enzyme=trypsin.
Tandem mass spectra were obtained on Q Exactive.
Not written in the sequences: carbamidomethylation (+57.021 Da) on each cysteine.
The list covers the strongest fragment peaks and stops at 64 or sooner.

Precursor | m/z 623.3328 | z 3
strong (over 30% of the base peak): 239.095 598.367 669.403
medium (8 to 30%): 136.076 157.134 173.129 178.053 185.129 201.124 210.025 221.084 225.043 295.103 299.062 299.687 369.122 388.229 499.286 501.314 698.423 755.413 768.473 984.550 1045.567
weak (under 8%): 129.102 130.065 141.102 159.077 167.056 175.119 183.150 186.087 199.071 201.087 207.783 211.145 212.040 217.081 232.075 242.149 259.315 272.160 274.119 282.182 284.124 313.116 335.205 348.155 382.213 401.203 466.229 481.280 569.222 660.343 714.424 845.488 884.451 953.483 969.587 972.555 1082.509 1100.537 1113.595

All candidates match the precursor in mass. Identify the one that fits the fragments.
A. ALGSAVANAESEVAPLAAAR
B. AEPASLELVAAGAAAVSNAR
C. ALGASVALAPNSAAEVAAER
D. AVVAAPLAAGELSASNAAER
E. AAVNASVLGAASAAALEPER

A

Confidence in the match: high, 99%
Marked peaks: a(2) 157.134; internal SA 159.077; y(1) 175.119; internal PL-CO 183.150; b(2) 185.129; internal AN 186.087; internal ES-H2O 199.071; internal AE 201.087; internal PL 211.145; internal ES 217.081; b(3) 242.149; internal APL 282.182; y(6)++ 299.687; y(7)++ 335.205; b(5)-H2O 382.213; y(4) 388.229; b(6)-H2O 481.280; b(6) 499.286; y(5) 501.314; y(6) 598.367; y(7) 669.403; b(9) 755.413; y(8) 768.473; b(10) 884.451; b(11)-H2O 953.483; y(10) 984.550; b(12)-H2O 1082.509; b(12) 1100.537; y(11) 1113.595